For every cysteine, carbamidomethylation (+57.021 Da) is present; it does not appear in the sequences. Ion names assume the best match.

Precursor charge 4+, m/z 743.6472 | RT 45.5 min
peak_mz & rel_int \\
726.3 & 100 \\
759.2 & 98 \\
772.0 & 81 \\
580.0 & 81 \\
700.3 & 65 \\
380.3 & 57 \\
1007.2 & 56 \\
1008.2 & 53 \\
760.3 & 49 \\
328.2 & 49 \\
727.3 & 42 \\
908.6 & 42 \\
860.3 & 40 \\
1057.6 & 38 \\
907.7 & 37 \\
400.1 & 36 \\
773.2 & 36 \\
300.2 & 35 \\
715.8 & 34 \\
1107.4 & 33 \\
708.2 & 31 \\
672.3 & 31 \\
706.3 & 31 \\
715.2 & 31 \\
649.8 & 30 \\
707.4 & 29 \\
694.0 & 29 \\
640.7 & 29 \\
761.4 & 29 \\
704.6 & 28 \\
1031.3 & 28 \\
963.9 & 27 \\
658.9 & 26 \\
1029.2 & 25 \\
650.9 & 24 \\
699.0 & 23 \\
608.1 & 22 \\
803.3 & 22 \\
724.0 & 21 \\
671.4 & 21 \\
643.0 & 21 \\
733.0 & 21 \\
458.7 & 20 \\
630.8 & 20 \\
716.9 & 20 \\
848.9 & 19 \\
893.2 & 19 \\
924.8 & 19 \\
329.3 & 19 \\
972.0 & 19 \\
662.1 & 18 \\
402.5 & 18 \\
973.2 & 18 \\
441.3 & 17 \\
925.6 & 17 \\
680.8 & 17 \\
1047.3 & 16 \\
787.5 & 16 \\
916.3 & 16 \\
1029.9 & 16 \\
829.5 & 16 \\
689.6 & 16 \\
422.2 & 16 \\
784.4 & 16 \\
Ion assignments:
759.2,y7
380.3,y7++
860.3,y8
907.7,y17++
972.0,y18++
724.0,y20+++
924.8,y25+++
803.3,b7
402.5,b7++
916.3,b8
458.7,b8++
580.0,b10++
658.9,b12++
1007.2,b18++
1107.4,b20++
715.2,y13++ or b13++
772.0,y14++ or b14++
760.3,y7 M+1
Putative peptide: SLNDHHVLLEGTLLKPNMVTPGSENKK (prob. 0.99)
PTMs: none; Chemical formula: C129H215N37O41S; Monoisotopic mass: 2970.5597 Da; Bonds covered: 9 of 26

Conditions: Proteins were cut into peptides with trypsin. Fragmentation | CID. Low-resolution MS/MS; allow 0.5 m/z on fragment masses.